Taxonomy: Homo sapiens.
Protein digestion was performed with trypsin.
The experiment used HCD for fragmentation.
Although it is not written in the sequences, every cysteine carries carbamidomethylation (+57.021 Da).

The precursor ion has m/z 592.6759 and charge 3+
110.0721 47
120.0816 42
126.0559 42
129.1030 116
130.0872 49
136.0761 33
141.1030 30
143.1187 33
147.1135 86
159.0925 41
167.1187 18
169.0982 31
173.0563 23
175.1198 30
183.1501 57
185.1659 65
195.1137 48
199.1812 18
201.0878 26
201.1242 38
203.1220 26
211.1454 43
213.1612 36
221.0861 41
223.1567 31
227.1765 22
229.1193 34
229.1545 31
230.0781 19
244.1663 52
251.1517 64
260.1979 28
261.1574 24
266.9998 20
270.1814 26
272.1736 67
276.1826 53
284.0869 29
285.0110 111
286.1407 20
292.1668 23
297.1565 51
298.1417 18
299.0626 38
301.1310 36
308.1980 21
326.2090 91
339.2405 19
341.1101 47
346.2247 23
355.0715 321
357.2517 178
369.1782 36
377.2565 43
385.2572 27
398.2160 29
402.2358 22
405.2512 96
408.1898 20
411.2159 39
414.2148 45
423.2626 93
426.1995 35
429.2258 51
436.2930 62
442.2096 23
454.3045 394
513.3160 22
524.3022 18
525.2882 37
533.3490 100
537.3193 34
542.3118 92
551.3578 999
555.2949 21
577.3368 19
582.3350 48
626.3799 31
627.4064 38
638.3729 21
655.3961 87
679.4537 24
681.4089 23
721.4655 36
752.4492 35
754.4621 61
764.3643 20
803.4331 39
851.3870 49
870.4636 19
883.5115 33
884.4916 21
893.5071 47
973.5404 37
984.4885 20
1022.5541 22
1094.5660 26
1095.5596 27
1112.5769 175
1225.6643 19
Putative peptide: KYHILVEGDGIPPPIK
Certainty: 0.99
Elemental formula: C84H134N20O22 | Theoretical neutral mass: 1774.9982 Da | Mass error: +4.3 ppm | Bond coverage: 13 of 15 | Measured neutral mass: 1775.006 Da | Order not fixed by the main ion series: K1-Y2, G8-D9
Interpreted peaks: [(147.1135, "y1"), (260.1979, "y2"), (357.2517, "y3"), (454.3045, "y4"), (551.3578, "y5"), (276.1826, "y5 2+"), (721.4655, "y7"), (893.5071, "y9"), (1022.5541, "y10"), (292.1668, "b2"), (429.2258, "b3"), (542.3118, "b4"), (655.3961, "b5"), (754.4621, "b6"), (883.5115, "b7"), (1112.5769, "b10"), (1225.6643, "b11"), (129.1030, "y1-H2O"), (130.0872, "y1-NH3"), (339.2405, "y3-H2O"), (436.2930, "y4-H2O"), (411.2159, "b3-H2O"), (524.3022, "b4-H2O"), (525.2882, "b4-NH3"), (638.3729, "b5-NH3"), (1094.5660, "b10-H2O"), (1095.5596, "b10-NH3"), (167.1187, "internal PP-CO"), (173.0563, "internal GD"), (183.1501, "internal IP-CO"), (185.1659, "internal LV-CO"), (195.1137, "internal PP"), (199.1812, "internal IL-CO"), (201.1242, "internal VE-CO"), (211.1454, "internal IP"), (213.1612, "internal LV"), (223.1567, "internal HI-CO"), (227.1765, "internal IL"), (229.1193, "internal VE"), (230.0781, "internal GDG"), (251.1517, "internal HI"), (286.1407, "internal VEG"), (301.1310, "internal YH"), (308.1980, "internal IPP"), (405.2512, "internal IPPP"), (414.2148, "internal YHI"), (110.0721, "imm(H)"), (136.0761, "imm(Y)")]